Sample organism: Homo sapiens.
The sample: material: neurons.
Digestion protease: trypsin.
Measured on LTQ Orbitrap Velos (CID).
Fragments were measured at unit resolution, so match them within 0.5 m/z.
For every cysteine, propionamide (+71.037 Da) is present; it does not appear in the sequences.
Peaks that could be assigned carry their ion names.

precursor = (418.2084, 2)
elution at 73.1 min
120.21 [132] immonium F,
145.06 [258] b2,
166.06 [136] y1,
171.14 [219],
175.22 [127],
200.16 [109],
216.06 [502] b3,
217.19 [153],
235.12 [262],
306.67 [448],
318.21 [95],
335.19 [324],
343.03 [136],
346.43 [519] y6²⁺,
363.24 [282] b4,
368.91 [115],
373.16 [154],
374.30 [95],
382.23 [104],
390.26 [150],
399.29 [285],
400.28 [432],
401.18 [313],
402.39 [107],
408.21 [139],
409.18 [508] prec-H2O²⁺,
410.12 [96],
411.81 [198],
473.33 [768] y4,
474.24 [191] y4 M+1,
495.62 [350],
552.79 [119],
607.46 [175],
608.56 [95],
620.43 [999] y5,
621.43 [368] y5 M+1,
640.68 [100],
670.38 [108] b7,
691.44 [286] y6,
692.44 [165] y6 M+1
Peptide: SGAFGHLF, 0.98
Modifications: none | Chemical formula: C40H54N10O10 | Intensity explained: 52% | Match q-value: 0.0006 | Neutral mass: 834.402 Da | Cleavage: one end was not made by the enzyme | Stretches of unproven order: S1-G2, G5-L7